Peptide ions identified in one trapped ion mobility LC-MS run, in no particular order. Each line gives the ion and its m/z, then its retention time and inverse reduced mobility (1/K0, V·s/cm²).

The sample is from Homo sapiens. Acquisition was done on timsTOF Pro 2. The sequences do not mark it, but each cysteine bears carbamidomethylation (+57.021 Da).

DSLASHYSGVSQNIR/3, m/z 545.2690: 49.4 min, 1/K0 0.876
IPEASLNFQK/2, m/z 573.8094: 56.6 min, 1/K0 0.931
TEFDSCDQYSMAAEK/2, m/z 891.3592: 52.1 min, 1/K0 1.101
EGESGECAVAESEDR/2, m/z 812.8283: 32.7 min, 1/K0 1.023
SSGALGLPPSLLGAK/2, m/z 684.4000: 76.5 min, 1/K0 0.988
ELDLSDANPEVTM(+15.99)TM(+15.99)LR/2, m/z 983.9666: 69.1 min, 1/K0 1.160
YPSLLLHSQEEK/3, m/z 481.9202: 52.0 min, 1/K0 0.819
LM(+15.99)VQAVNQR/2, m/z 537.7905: 36.4 min, 1/K0 0.886
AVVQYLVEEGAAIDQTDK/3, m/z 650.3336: 79.5 min, 1/K0 0.937
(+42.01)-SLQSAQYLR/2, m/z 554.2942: 62.6 min, 1/K0 0.942
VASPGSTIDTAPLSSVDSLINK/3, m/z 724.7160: 85.2 min, 1/K0 1.012
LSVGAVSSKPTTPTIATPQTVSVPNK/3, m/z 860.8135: 64.5 min, 1/K0 1.028
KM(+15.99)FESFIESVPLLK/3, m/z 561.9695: 82.7 min, 1/K0 0.856
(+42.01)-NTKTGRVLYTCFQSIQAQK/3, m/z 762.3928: 80.5 min, 1/K0 0.958
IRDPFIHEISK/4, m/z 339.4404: 49.9 min, 1/K0 0.739
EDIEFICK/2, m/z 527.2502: 57.5 min, 1/K0 0.871
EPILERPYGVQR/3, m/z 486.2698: 47.7 min, 1/K0 0.837
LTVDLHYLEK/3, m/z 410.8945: 64.3 min, 1/K0 0.782
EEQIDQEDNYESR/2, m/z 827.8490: 37.0 min, 1/K0 1.056
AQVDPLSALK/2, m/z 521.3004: 63.0 min, 1/K0 0.879
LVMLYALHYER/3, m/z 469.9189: 68.8 min, 1/K0 0.837
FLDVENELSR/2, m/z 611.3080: 66.0 min, 1/K0 0.944
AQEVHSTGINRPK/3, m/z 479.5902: 26.0 min, 1/K0 0.791
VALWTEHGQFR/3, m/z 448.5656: 54.7 min, 1/K0 0.819
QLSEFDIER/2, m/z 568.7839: 57.5 min, 1/K0 0.926
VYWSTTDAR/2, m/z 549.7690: 44.1 min, 1/K0 0.911
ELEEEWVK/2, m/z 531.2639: 54.8 min, 1/K0 0.895
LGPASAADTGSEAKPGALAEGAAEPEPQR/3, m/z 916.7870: 54.6 min, 1/K0 1.047
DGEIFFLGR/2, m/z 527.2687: 79.9 min, 1/K0 0.847
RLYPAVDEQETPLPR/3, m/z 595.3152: 57.9 min, 1/K0 0.931
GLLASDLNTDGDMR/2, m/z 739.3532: 62.3 min, 1/K0 1.044
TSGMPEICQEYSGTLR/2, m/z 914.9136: 63.3 min, 1/K0 1.120
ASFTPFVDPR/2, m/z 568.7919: 64.7 min, 1/K0 0.932
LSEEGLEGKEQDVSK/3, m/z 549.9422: 38.0 min, 1/K0 0.851
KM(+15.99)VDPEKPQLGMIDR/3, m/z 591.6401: 46.2 min, 1/K0 0.899
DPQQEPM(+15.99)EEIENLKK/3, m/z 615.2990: 49.6 min, 1/K0 0.865
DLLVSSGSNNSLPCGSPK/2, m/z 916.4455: 60.3 min, 1/K0 1.121
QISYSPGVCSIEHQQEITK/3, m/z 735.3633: 55.6 min, 1/K0 0.991